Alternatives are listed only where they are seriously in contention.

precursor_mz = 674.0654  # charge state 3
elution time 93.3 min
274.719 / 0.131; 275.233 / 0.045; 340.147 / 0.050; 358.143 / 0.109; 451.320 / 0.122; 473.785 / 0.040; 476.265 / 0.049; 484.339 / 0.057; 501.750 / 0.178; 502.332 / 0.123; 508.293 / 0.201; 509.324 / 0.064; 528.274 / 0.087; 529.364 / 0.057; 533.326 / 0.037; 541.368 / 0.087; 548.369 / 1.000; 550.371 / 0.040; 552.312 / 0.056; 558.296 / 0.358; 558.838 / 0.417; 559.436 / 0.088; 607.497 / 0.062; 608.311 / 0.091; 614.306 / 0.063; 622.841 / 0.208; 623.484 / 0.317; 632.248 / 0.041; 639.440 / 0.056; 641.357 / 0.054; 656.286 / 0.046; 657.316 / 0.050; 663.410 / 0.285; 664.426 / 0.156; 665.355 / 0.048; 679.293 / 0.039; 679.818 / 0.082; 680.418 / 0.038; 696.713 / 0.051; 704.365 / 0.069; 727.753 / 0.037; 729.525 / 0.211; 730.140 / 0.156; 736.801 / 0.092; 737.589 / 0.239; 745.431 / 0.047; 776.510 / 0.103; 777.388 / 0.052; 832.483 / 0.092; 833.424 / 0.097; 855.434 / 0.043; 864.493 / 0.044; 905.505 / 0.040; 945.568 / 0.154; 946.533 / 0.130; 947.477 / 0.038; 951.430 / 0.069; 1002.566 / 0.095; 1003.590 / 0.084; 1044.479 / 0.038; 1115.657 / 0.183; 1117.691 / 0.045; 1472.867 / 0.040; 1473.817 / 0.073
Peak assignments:
451.320,y1 +K(tmtpro)
548.369,y2 +P
663.410,y3 +D
776.510,y4 +L
905.505,y5 +E
533.326,b2 +(tmtpro)-VE
832.483,b5 +EGL
945.568,b6 +L
1002.566,b7 +G
1115.657,b8 +I
1472.867,b11 +ELD
Top hit: (tmtpro)-VEEGLLGIELDPK(tmtpro)
Estimated probability: 99%
PTMs: a TMTpro tag on the N-terminus and a TMTpro tag on K13
Share of listed intensity explained: 29%
Taxon: Streptomyces formicae
Measured neutral mass: 2019.174 Da
Stretches of unproven order: V1-E2, E3-L5

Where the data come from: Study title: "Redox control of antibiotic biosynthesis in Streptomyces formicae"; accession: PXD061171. organism=Streptomyces formicae. Experimental condition: material: whole-cell biomass; medium: SFM agar; time: 5 days growth. Digestion protease: trypsin. Instrument used: Orbitrap Eclipse. Fragmentation used: CID.